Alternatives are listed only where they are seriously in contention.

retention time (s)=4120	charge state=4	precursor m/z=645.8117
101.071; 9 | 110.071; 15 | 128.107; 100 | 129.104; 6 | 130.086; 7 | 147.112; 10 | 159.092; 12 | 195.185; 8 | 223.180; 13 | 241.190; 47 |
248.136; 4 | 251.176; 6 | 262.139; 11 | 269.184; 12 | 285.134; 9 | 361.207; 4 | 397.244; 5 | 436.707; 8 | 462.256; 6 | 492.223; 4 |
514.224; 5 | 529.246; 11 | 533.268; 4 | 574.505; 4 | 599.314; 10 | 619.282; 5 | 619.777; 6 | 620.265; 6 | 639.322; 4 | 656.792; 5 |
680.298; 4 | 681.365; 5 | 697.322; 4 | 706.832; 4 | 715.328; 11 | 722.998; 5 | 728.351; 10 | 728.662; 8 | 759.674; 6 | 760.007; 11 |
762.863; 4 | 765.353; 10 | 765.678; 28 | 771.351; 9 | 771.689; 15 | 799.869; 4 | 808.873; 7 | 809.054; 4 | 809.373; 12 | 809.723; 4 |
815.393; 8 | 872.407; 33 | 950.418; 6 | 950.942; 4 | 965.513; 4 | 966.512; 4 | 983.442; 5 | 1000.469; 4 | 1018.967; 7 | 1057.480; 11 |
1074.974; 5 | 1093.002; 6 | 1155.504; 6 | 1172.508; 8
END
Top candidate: (+42.01)-LIQFHFHWGSLDGQGSEHTVDK
Reliability: confident, 99%
Theoretical neutral mass: 2579.2193 Da
Error: -0.6 ppm
Explained intensity: 71%
Protein match: Carbonic anhydrase 2 (CA2, P00918)
Fragment ions:
mz,ion
101.07,imm. Q
110.07,imm. H
128.11,a1
130.09,y1-NH3
147.11,y1
159.09,imm. W
241.19,a2
251.18,b2-H2O
262.14,y2
269.18,b2
285.13,int. FH
361.21,y3
397.24,b3
436.71,y8²⁺
462.26,y4
492.22,y9-NH3²⁺
529.25,y10²⁺
599.31,y5
639.32,b10-H2O²⁺
681.37,b5
715.33,y14²⁺
728.35,y6
728.66,y19³⁺
771.35,y20³⁺
771.69,y20³⁺+i
799.87,y15-NH3²⁺
809.05,y21³⁺
815.39,y7
872.41,y8
950.42,y17²⁺
965.51,b7
966.51,b7+i
983.44,y9-NH3
1000.47,y9
1018.97,y18²⁺
1057.48,y10
1155.50,y11-NH3
1172.51,y11

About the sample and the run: The sample under study is from Homo sapiens. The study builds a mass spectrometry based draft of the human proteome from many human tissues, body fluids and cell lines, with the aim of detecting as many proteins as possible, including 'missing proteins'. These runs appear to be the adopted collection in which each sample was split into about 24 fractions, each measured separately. Protease: trypsin. MS/MS fragmentation: HCD.